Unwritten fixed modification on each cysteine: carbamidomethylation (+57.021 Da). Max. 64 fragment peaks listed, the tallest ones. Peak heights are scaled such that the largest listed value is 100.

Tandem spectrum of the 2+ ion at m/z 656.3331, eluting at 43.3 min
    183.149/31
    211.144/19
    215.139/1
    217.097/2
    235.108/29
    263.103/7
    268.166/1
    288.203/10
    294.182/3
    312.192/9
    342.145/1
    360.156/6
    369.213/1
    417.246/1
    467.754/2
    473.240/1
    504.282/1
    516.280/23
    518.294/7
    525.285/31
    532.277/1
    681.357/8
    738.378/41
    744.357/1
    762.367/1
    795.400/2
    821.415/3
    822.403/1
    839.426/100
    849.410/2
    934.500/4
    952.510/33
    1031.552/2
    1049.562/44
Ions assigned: 839.426 y7 | 1049.562 y9 | 738.378 y6 | 952.510 y8 | 183.149 PL-CO internal | 525.285 y9++ | 235.108 a2 | 516.280 y9-H2O++ | 211.144 PL internal | 288.203 y2 | 312.192 PLT internal | 681.357 y5 | 263.103 b2 | 518.294 y4 | 360.156 b3 | 934.500 y8-H2O | 294.182 PLT-H2O internal | 821.415 y7-H2O | 467.754 y8-H2O++ | 1031.552 y9-H2O | 417.246 y3 | 215.139 LT internal | 369.213 PLTG internal | 342.145 b3-H2O | 473.240 b4 | 822.403 y7-NH3 | 532.277 PLTGY internal
Hits:
* DFPLTGYTEIR (99%)
Formula: C60H90N14O19
Theoretical neutral mass: 1310.6507 Da
Bonds covered: 8 of 10
Protein: NADH-ubiquinone oxidoreductase 30.4 kDa subunit-like protein (CTHT_0043400, G0S8U1)
Residues: 225-235
Organism: Chaetomium thermophilum
Order not shown by the fragments: D1-F2, I10-R11

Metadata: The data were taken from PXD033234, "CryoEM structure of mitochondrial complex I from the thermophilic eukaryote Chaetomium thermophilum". In terms of species, the sample is from Thermochaetoides thermophila. Conditions of this sample: material: purified mitochondrial complex I. Proteolytic enzyme: trypsin. Fragmentation by HCD; spectra measured on Orbitrap Fusion Lumos.